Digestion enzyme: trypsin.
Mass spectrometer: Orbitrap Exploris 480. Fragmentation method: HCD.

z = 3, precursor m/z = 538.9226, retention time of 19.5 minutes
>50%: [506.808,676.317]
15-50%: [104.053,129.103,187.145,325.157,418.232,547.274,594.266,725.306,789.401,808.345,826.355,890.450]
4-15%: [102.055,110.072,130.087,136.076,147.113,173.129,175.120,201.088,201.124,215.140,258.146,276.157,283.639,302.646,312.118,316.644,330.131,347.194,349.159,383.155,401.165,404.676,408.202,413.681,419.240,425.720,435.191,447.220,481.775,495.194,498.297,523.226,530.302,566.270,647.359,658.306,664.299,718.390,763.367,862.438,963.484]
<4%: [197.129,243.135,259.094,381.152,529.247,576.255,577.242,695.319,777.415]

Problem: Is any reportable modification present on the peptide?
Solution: No, none.

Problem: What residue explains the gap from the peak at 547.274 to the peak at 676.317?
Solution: gap=129.043; residue=glutamate (E); residue mass=129.043

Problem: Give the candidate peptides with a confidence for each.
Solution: ADGHNVMTIEEAAEK [99%]

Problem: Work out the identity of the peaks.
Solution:
* 102.06 = imm. E
* 104.05 = imm. M
* 110.07 = imm. H
* 129.10 = y1-H2O
* 130.09 = y1-NH3
* 147.11 = y1
* 201.09 = int EA
* 243.14 = int IE
* 258.15 = y2-H2O
* 259.09 = int EE
* 276.16 = y2
* 312.12 = int EEA-H2O
* 330.13 = int EEA
* 347.19 = y3
* 381.15 = b4
* 404.68 = b8-H2O^2
* 408.20 = int GHNV
* 413.68 = b8^2
* 418.23 = y4
* 495.19 = b5
* 547.27 = y5
* 566.27 = a6
* 576.26 = b6-H2O
* 577.24 = b6-NH3
* 594.27 = b6
* 658.31 = y6-H2O
* 676.32 = y6
* 725.31 = b7
* 789.40 = y7
* 808.35 = b8-H2O
* 826.36 = b8
* 890.45 = y8
Likely interfering peptide: ITVVAADEMK/2 at m/z 538.79, with b2 215.14, y6 664.30, y7 763.37, y8 862.44, y9 963.48